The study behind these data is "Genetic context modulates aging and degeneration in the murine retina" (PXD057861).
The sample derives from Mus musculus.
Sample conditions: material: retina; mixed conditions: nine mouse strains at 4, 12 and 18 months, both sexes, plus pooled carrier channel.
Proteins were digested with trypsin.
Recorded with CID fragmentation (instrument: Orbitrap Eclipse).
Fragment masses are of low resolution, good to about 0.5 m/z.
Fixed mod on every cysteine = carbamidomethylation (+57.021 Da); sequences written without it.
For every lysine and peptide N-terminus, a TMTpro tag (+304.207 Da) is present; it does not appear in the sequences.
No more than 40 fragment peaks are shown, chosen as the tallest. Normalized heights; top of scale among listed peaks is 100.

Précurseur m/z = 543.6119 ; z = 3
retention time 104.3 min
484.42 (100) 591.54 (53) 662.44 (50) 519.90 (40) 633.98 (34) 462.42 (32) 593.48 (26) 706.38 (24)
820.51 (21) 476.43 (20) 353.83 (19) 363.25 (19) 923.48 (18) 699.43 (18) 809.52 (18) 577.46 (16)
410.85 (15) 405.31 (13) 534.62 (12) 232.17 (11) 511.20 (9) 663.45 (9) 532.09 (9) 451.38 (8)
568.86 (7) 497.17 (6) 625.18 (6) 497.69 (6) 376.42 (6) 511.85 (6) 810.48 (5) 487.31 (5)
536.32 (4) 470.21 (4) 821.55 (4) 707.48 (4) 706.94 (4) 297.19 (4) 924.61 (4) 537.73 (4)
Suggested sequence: ACGLNFADLMGR (99%)
Modified residues: only the fixed ones | Mass error: +0.2 ppm | Backbone bonds with an ion: 10 of 11 | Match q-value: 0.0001 | Protein: Synaptic vesicle membrane protein VAT-1 homolog (Vat1, Q62465) | Position in protein: 98-109 | Precursor neutral mass: 1627.814 Da | Residues whose order the peaks leave open: G11-R12
Fragment matches: 232.17 y2, 353.83 b4^2, 363.25 y3, 376.42 b1, 405.31 y7^2, 410.85 b5^2, 462.42 y8^2, 476.43 y4, 484.42 b6^2, 519.90 b7^2, 536.32 b2, 577.46 b8^2, 591.54 y5, 593.48 b3, 633.98 b9^2, 662.44 y6, 663.45 y6 iso1, 699.43 b10^2, 706.38 b4, 809.52 y7, 810.48 y7 iso1, 820.51 b5, 821.55 b5 iso1, 923.48 y8, 924.61 y8 iso1